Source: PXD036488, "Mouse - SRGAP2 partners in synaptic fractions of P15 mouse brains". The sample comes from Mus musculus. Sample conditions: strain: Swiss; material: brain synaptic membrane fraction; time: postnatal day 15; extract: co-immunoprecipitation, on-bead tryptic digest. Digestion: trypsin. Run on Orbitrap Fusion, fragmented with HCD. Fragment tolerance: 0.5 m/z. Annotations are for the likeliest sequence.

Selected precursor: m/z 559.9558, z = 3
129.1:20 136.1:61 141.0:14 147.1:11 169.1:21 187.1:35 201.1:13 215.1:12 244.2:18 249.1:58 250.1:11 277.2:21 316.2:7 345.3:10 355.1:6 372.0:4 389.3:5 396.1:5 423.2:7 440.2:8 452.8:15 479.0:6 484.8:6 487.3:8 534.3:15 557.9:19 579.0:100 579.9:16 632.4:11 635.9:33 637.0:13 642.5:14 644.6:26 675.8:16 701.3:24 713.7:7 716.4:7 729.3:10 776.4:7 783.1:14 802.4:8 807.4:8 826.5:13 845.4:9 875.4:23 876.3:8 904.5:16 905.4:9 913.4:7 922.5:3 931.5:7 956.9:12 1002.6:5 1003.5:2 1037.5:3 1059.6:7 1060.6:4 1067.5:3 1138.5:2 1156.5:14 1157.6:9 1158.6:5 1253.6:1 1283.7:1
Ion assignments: y1 at 147.1, y2 at 244.2, y3 at 345.3, y7 at 802.4, y8 at 931.5, y9 at 1002.6, y10 at 1059.6, y11 at 1156.5, y11²⁺ at 579.0, y12²⁺ at 635.9, y13²⁺ at 701.3, y14²⁺ at 783.1, b2 at 277.2, y1-H2O at 129.1, b7-H2O at 729.3, a2 at 249.1, Y immonium at 136.1, y9 13C at 1003.5, y10 13C at 1060.6, y11 13C at 1157.6
Best hit: LYMNPGAESELKTPK
How sure: 0.99
Mods: none; Calculated mass: 1676.8444 Da; Matched intensity: 49%; Cleavages seen: 11 of 14; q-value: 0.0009; Protein's organism: Mus musculus; Measured neutral mass: 1676.846 Da; Residues whose order the peaks leave open: S9-K12